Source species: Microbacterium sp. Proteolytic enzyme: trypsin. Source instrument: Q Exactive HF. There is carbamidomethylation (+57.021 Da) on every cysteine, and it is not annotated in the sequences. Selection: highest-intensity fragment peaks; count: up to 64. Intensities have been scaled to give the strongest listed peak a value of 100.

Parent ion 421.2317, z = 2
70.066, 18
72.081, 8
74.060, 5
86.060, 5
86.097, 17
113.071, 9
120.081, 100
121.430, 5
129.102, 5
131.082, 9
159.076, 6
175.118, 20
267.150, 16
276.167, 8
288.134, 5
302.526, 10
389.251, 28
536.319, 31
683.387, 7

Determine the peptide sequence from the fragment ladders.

A precursor at m/z 421.2317 with charge 2+ means a neutral mass of 840.449 Da.

y ions: C-terminus first, starting mass water plus a proton (19.018):
y1 175.118: +156.100 = R
y2 276.167: +101.049 = T
y3 389.251: +113.084 = L/I
y4 536.319: +147.068 = F
y5 683.387: +147.068 = F
From the last y ion up to MH+: 158.07 = possibly A + S, or G + T (order not shown)

These singly charged ions give only part of the sequence: [158.07 Da]FFLTR. Each L may be isoleucine.

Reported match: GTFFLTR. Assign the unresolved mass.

The gap of 158.07 is GT, calculated 158.069.
Calculated mass 840.449 Da; observed 840.449 Da.

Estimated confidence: 99%
Marked peaks:
* 175.118 = y1
* 276.167 = y2
* 389.251 = y3
* 536.319 = y4
* 683.387 = y5
* 159.076 = b2
* 288.134 = b3-H2O
* 131.082 = a2
* 74.060 = immonium T
* 86.097 = immonium L/I
* 120.081 = immonium F